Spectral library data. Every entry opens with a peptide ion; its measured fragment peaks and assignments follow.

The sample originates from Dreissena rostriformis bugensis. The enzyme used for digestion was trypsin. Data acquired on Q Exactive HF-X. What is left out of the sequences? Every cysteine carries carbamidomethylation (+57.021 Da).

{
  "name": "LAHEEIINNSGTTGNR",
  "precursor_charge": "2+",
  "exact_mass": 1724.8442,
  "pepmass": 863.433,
  "mz": [110.0715,129.1019,138.0550,145.0490,168.0649,175.1193,204.0871,209.1030,214.3741,239.1131,249.0979,267.1082,304.1768,322.1464,322.1870,338.1446,366.1427,375.2350,378.1396,378.7027,396.1508,409.6024,423.2335,447.2310,451.2303,467.1883,509.2357,552.2753,562.2652,580.2712,582.2693,605.2952,665.3586,692.3314,693.3530,753.3582,756.3993,762.3639,762.8519,771.3666,806.3684,806.8870,807.3869,811.8765,828.3622,831.3632,831.7076,837.3775,837.7020,845.3862,846.3806,854.4107,854.9165,904.3881,920.4183,931.4052,1016.4728,1033.5007,1044.4727,1146.5870,1258.5955,1275.6288,1387.6382,1404.6688],
  "intensity": [739,96,195,63,90,336,220,71,105,86,95,331,141,69,701,85,98,103,169,118,165,93,140,71,320,103,175,116,64,738,66,150,137,203,527,81,339,92,163,582,269,106,162,69,72,168,198,67,74,145,194,65,154,87,806,68,78,999,95,487,105,654,107,467],
  "label": ["immonium H","","","","","y1","","internal AH","","internal HE-CO","internal HE-H2O","internal HE","b3-H2O","","b3","internal AHE","","","internal HEE-H2O","","internal HEE","","a4","y4","b4","internal AHEE","internal HEEI","b10-H2O²⁺","b5-H2O","b5","","y6","a6","y7","b6","","","y14-H2O²⁺","y14-NH3²⁺","y14²⁺","y8","y15²⁺","y15²⁺ M+1","","","","","","","","","","prec-NH3²⁺","","y9","","y10-NH3","y10","","y11","y12-NH3","y12","y13-NH3","y13"]
}
ID confidence: 0.99

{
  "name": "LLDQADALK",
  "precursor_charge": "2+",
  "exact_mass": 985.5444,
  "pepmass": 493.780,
  "mz": [102.0553,104.0531,110.0716,120.0810,129.0660,129.1023,130.0864,136.0759,147.1127,157.1330,158.0924,173.0923,175.1190,185.1649,187.0712,193.0971,199.1807,201.0873,201.1230,213.1595,226.1554,227.1756,229.1176,240.0980,244.0935,248.1607,258.1084,260.1970,276.1016,315.1299,316.1168,331.2333,361.2452,369.1400,415.1844,430.1574,446.2598,469.2578,475.2330,484.1702,501.1931,513.7678,517.2974,532.2868,562.2957,571.2989,582.3421,597.3512,601.3483,614.2748,627.3445,628.3321,645.3571,703.3386,704.3524,710.4377,742.3773,743.3608,760.3828,775.4198,785.4838,873.4682,888.5004,955.5206],
  "intensity": [61,169,80,123,106,318,114,159,221,49,46,63,145,287,54,52,999,84,85,64,61,175,58,49,172,43,77,136,73,88,44,213,58,70,68,138,133,62,43,76,199,43,209,78,85,70,59,183,43,91,53,135,224,52,79,111,45,59,866,272,85,263,46,96],
  "label": ["","","","","","y1-H2O","y1-NH3","","y1","","","","","","internal AD","","a2","","internal LD-CO","","","b2","internal LD","","internal DQ","","internal ADA","y2","","internal DQA","","y3","","","","internal DQAD","y4","","","","","","y5","","","","","","","","y6-H2O","y6-NH3","y6","","","","y7-H2O","y7-NH3","y7","","","y8","",""]
}
ID confidence: 0.99

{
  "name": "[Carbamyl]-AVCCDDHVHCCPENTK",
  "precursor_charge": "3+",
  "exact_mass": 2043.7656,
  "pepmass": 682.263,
  "mz": [110.0716,115.0504,129.1024,130.0865,133.0432,143.1180,147.1128,159.0916,169.0971,171.1128,175.1194,178.0655,200.1397,201.1231,214.1194,216.0979,248.1610,270.1822,297.1577,304.1620,333.1921,362.2032,443.2302,548.2842,561.2654,588.2990,589.2952,605.8859,611.2207,641.2725,649.3305,664.3201,672.8333,673.3266,676.2897,688.1802,714.3431,748.3281,756.2940,764.3683,777.3385,787.2430,827.8050,836.3138,878.3859,902.4231,907.3145,907.8203,908.3510,916.3340,920.4492,975.4075,992.4272,993.4431,1013.4641,1030.4818,1045.4165,1049.4888,1076.4542,1093.4769,1144.4878,1163.5356,1192.5416,1234.5729],
  "intensity": [142,204,999,208,345,726,369,506,109,413,159,97,132,119,158,177,150,142,119,104,435,180,138,152,199,348,194,95,179,112,317,94,109,342,160,119,233,152,151,253,312,142,117,307,326,92,115,189,319,395,434,123,337,168,97,310,303,179,116,546,97,298,108,305],
  "label": ["immonium H","b1","y1-H2O","y1-NH3","immonium C(cam)","","y1","","","","","","","","b2","","y2","","","","","y3","","","","y5","","","y14³⁺","y10²⁺","","","","","","","","y6","y12²⁺","","","","y13-NH3²⁺","y13²⁺","","","","y14-NH3²⁺","y7","y14²⁺","","","","","","","y8","","","","y9","","",""]
}
ID confidence: 0.85